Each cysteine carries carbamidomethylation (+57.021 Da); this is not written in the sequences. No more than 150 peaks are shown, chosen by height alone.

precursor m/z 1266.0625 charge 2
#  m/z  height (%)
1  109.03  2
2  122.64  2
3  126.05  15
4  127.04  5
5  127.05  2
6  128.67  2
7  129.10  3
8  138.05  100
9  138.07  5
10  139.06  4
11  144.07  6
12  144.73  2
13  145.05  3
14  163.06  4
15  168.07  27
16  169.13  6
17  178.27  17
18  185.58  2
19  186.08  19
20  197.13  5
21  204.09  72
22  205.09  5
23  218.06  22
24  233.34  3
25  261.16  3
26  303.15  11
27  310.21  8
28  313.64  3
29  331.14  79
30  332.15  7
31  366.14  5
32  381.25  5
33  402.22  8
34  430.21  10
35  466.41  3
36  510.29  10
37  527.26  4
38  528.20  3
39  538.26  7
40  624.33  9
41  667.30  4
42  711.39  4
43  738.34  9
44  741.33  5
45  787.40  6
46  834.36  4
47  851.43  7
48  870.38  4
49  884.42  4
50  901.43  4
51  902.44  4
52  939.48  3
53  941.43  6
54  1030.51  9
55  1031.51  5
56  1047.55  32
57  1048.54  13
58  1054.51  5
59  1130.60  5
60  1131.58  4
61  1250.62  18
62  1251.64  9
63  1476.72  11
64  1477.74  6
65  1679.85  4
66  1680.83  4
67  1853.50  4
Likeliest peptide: no peptide assigned
Neutral mass: 2530.110 Da

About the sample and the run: Taxonomy: Homo sapiens. Conditioned media from leader and follower cultures; label-free LC-MS/MS proteomics on Orbitrap Fusion Lumos, searched against human UniProtKB/Swiss-Prot. Sample details: material: conditioned medium; strain: leader subpopulation. Proteolysis was carried out with trypsin. For these measurements the instrument was Thermo Orbitrap Fusion Lumos Tribrid and fragmentation was done by HCD.